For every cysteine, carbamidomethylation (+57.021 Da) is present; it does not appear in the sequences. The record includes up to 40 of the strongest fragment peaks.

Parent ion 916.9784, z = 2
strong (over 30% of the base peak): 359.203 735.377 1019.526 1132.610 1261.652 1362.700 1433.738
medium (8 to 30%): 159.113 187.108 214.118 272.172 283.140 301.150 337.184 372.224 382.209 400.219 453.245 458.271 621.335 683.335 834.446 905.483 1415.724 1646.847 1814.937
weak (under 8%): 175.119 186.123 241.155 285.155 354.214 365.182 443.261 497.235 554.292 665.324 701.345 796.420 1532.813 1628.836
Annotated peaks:
- 175.119: y1
- 272.172: y2
- 359.203: y3
- 458.271: y4
- 621.335: y5
- 735.377: y6
- 834.446: y7
- 905.483: y8
- 1019.526: y9
- 1132.610: y10
- 1261.652: y11
- 1362.700: y12
- 1433.738: y13
- 1532.813: y14
- 1646.847: y16
- 187.108: b2
- 301.150: b4
- 400.219: b5
- 701.345: b8
- 1415.724: y13-H2O
- 1628.836: y16-H2O
- 283.140: b4-H2O
- 382.209: b5-H2O
- 453.245: b6-H2O
- 554.292: b7-H2O
- 683.335: b8-H2O
- 796.420: b9-H2O
- 159.113: a2
- 372.224: a5
- 186.123: internal VN-CO
- 214.118: internal VN
- 285.155: internal NAV
Putative IDs: {"SVGGVATEINAVNYVSPR": 0.99}
Chemical formula: C79H129N23O27 | Calculated monoisotopic mass: 1831.9428 Da | Precursor mass error: -0.3 ppm | Cleavages seen: 15 of 17 | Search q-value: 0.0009 | Termini: one end was not made by the enzyme

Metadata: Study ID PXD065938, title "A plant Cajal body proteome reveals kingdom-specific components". Origin (species): Nicotiana benthamiana. Peptides were generated by digestion with trypsin. Fragments with a clear isotope pattern were recalculated as singly charged ions.